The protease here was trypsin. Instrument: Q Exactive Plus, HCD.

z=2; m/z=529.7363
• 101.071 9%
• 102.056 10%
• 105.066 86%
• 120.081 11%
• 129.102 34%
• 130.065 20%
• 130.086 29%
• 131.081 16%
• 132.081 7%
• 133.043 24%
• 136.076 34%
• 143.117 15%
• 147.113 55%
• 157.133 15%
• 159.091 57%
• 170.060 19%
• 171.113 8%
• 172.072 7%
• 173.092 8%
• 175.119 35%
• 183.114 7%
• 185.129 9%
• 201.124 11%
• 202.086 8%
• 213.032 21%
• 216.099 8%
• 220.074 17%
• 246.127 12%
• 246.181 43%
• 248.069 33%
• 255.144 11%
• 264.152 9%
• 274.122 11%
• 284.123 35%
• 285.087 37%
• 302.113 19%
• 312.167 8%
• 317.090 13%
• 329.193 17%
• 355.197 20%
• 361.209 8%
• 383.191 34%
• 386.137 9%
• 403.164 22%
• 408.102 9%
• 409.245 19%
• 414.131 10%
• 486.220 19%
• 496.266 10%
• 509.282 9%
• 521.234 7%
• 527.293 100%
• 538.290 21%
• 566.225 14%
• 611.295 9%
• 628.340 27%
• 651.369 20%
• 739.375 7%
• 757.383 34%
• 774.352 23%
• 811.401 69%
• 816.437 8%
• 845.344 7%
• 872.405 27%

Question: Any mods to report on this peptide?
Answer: Yes, this peptide has carbamidomethylation on C2 and carbamidomethylation on C3.

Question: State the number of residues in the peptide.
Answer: 8 residues long.

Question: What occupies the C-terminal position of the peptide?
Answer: Lysine, symbol K.

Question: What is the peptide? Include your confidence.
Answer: {"SC[+57.0215]C[+57.0215]IEYVK": "99%"}

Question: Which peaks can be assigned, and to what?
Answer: 102.056 = immonium E | 129.102 = y1-H2O | 130.086 = y1-NH3 | 133.043 = immonium C(cam) | 136.076 = immonium Y | 147.113 = y1 | 220.074 = a2 | 246.181 = y2 | 248.069 = b2 | 403.164 = int. C[+57.0215]IE | 408.102 = b3 | 409.245 = y3 | 486.220 = y7 2+ | 538.290 = y4 | 566.225 = int. C[+57.0215]IEY | 651.369 = y5 | 811.401 = y6
Probably co-isolated: WDETPTPGR (2+, m/z 529.75): 175.119 = y1 | 302.113 = b2 | 329.193 = y3 | 527.293 = y5 | 628.340 = y6 | 757.383 = y7 | 872.405 = y8